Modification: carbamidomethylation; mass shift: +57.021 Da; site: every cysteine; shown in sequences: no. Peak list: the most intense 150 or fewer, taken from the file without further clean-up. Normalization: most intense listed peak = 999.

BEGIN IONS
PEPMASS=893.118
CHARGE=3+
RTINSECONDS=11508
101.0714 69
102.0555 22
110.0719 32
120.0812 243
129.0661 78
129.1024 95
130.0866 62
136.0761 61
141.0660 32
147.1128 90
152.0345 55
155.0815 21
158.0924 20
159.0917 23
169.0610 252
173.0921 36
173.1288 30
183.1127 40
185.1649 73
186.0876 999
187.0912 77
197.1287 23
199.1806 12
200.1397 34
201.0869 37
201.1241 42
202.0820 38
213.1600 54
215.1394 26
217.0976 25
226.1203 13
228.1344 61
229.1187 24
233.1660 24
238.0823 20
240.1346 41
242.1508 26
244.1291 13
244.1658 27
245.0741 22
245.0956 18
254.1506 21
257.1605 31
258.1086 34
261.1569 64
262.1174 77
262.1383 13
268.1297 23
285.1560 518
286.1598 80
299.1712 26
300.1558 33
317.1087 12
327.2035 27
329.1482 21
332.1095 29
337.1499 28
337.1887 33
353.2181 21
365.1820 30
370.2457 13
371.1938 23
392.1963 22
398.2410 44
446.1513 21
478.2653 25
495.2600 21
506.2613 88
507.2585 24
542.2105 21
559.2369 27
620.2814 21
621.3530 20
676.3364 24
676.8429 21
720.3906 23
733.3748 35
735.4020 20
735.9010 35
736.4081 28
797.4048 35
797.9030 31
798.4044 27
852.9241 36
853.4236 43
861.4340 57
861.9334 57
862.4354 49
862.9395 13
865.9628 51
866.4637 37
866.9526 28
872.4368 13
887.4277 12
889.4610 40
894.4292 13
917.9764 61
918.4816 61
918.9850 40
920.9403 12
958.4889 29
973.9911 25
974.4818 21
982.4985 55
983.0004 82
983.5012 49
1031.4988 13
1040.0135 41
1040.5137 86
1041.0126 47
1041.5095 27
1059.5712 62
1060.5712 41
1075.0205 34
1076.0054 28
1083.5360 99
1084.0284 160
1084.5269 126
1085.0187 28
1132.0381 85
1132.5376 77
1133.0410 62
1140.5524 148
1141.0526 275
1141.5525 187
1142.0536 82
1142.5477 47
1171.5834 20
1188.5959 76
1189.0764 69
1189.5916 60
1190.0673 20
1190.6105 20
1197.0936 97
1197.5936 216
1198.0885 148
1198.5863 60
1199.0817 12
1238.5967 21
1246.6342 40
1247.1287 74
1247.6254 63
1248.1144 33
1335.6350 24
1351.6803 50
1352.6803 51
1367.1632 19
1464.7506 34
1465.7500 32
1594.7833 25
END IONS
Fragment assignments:
imm. Q: 101.0714
imm. E: 102.0555
y1-H2O+: 129.1024
y1-NH3+: 130.0866
imm. Y: 136.0761
y1+: 147.1128
a2+: 158.0924
b2-NH3+: 169.0610
internal VL-CO: 185.1649
b2+: 186.0876
b2+ isotope: 187.0912
internal QV-CO: 200.1397
internal NS: 202.0820
internal VL: 213.1600
internal QV: 228.1344
internal LQ: 242.1508
y2-NH3+: 244.1291
a3+: 257.1605
internal QE: 258.1086
y2+: 261.1569
b3-NH3+: 268.1297
b3+: 285.1560
b3+ isotope: 286.1598
internal EGL: 300.1558
internal NSD: 317.1087
internal VLN: 327.2035
internal SDE: 332.1095
a4+: 370.2457
internal ELQ: 371.1938
y3+: 392.1963
b4+: 398.2410
internal NSDE: 446.1513
b5-NH3+: 495.2600
y5+: 620.2814
y11++: 676.3364
y11++ isotope: 676.8429
y6+: 733.3748
y13++: 797.4048
y13++ isotope: 797.9030
y13++ 2nd isotope: 798.4044
y14-NH3++: 852.9241
y14-NH3++ isotope: 853.4236
y14++: 861.4340
y14++ isotope: 861.9334
y14++ 2nd isotope: 862.4354
y14++ 3rd isotope: 862.9395
y7-NH3+: 872.4368
precursor-NH3+++: 887.4277
y7+: 889.4610
y15++: 917.9764
y15++ isotope: 918.4816
y15++ 2nd isotope: 918.9850
y16-NH3++: 973.9911
y16++: 982.4985
y16++ isotope: 983.0004
y16++ 2nd isotope: 983.5012
y17-NH3++: 1031.4988
y17++: 1040.0135
y17++ isotope: 1040.5137
y17++ 2nd isotope: 1041.0126
y17++ 3rd isotope: 1041.5095
y9+: 1059.5712
y9+ isotope: 1060.5712
y18-NH3++: 1075.0205
y18++: 1083.5360
y18++ isotope: 1084.0284
y18++ 2nd isotope: 1084.5269
y19-NH3++: 1132.0381
y19-NH3++ isotope: 1132.5376
y19-NH3++ 2nd isotope: 1133.0410
y19++: 1140.5524
y19++ isotope: 1141.0526
y19++ 2nd isotope: 1141.5525
y19++ 3rd isotope: 1142.0536
y10-NH3+: 1171.5834
y20++: 1197.0936
y20++ isotope: 1197.5936
y20++ 2nd isotope: 1198.0885
y20++ 3rd isotope: 1198.5863
y21++: 1246.6342
y21++ isotope: 1247.1287
y21++ 2nd isotope: 1247.6254
y11+: 1351.6803
y11+ isotope: 1352.6803
y12+: 1464.7506
y12+ isotope: 1465.7500
Peptide call: GQVLNSDELQELYEGLRLNNMNK (secure, 99%)
Modifications: none
Molecular formula: C113H185N33O40S
Monoisotopic mass: 2676.3177 Da
From protein: Pyridoxal kinase (PDXK, O00764)
Species: Homo sapiens

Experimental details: Derived from Homo sapiens. The sample: method: Q Exactive, LC-MS/MS. Peptides were produced with trypsin as the protease. Fragmentation used: HCD.